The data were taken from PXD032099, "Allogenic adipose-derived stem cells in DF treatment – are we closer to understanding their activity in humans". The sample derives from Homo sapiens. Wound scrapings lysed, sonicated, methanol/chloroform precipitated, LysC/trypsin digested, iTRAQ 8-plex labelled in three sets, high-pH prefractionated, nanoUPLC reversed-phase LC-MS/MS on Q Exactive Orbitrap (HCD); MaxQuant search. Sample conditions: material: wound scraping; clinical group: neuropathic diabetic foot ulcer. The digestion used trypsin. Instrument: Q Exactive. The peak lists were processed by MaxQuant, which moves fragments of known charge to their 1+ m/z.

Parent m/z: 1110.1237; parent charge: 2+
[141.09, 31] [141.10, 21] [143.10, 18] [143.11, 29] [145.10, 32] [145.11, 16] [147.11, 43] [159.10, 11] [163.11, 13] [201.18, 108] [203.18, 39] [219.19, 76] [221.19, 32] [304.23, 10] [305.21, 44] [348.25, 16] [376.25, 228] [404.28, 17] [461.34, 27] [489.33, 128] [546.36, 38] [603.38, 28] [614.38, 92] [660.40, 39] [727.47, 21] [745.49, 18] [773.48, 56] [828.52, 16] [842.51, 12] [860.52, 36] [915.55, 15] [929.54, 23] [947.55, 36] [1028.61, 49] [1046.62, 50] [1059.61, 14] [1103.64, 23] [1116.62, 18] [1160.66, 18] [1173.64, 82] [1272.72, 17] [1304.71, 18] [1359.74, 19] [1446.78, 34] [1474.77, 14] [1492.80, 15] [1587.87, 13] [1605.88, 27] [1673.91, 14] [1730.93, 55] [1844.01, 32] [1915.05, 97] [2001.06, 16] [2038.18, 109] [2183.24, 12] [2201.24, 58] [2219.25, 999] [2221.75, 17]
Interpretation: [+304.2054]-AIGGGLSSVGGGSSTIK[+304.2054]Y
P(correct): 99%
Elemental formula: C83[13C]14H163N25[15N]2O31
Precursor error: -4.1 ppm
Observed mass: 2218.233 Da
Cleavage: one end was not made by the enzyme
Order not fixed by the main ion series: G12-S13
Ion assignments: 614.38 = y2 +K[+304.2054]Y; 727.47 = y3 +I; 828.52 = y4 +T; 915.55 = y5 +S; 1059.61 = y7 +GS; 1116.62 = y8 +G; 1173.64 = y9 +G; 1272.72 = y10 +V; 1359.74 = y11 +S; 1446.78 = y12 +S; 1673.91 = y15 +GGL; 1730.93 = y16 +G; 1844.01 = y17 +I; 376.25 = b1 +[+304.2054]-A; 489.33 = b2 +I; 546.36 = b3 +G; 603.38 = b4 +G; 660.40 = b5 +G; 773.48 = b6 +L; 860.52 = b7 +S; 947.55 = b8 +S; 1046.62 = b9 +V; 1103.64 = b10 +G; 1160.66 = b11 +G; 1304.71 = b13 +GS; 1492.80 = b15 +ST; 1605.88 = b16 +I; 2038.18 = b17 +K[+304.2054]; 842.51 = b7-H2O; 929.54 = b8-H2O; 1028.61 = b9-H2O; 1474.77 = b15-H2O; 1587.87 = b16-H2O; 348.25 = a1; 461.34 = a2; 745.49 = a6; 2219.25 = p; 305.21 = whole tag